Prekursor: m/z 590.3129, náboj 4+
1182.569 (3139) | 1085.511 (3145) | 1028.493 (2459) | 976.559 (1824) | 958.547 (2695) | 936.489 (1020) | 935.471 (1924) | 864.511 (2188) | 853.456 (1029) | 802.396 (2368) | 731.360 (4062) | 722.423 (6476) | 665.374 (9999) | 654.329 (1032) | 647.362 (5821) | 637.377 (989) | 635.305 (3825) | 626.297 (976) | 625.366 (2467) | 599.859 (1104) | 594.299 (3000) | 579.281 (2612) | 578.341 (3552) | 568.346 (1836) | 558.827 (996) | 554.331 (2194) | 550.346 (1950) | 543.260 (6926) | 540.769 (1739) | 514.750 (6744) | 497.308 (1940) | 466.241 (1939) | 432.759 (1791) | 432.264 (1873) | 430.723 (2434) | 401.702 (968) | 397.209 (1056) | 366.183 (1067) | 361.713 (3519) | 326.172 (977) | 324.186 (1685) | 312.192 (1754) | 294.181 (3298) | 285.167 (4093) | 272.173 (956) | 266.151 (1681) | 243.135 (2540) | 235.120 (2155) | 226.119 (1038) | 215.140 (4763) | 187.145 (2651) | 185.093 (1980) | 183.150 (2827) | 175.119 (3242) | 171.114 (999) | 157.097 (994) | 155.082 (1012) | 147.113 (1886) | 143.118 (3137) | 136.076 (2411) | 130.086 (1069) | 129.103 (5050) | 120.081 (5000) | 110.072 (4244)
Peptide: RQPPVSPLTLSPGPEAHQGFSR [0.99]
Chemical formula: C104H164N32O31 | Monoisotopic mass: 2357.2240 Da | Error: -0.6 ppm | Explained intensity: 61% | Backbone bonds with an ion: 13 of 21 | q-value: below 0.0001 | Source protein: CREB-regulated transcription coactivator 3 (CRTC3, Q6UUV7) | Measured neutral mass: 2357.222 Da | Stretches of unproven order: R1-Q2, P3-V5, P7-T9, P14-E15, G19-S21
Ion assignments:
- y1, 175.119
- y4, 466.241
- y5, 594.299
- y6, 731.360
- y6^2+, 366.183
- y7, 802.396
- y7^2+, 401.702
- y9, 1028.493
- y9^2+, 514.750
- y10, 1085.511
- y10^2+, 543.260
- y11, 1182.569
- y12^2+, 635.305
- b2, 285.167
- b5, 578.341
- b6, 665.374
- b9, 976.559
- y12-H2O^2+, 626.297
- b6-H2O, 647.362
- b6-H2O^2+, 324.186
- b9-H2O, 958.547
- a5, 550.346
- a6, 637.377
- internal PG, 155.082
- internal SP-CO, 157.097
- internal SP, 185.093
- internal LT-CO, 187.145
- internal LT, 215.140
- internal QP, 226.119
- internal PPV, 294.181
- internal PLT, 312.192
- imm H, 110.072
- imm F, 120.081

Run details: Conditions of this sample: material: SDS-PAGE gel band of immunoprecipitate; treatment: immunoprecipitation with monoclonal antibody; extract: antibody pull-down, in-gel digest. Proteolysis: trypsin. Frag. method: HCD.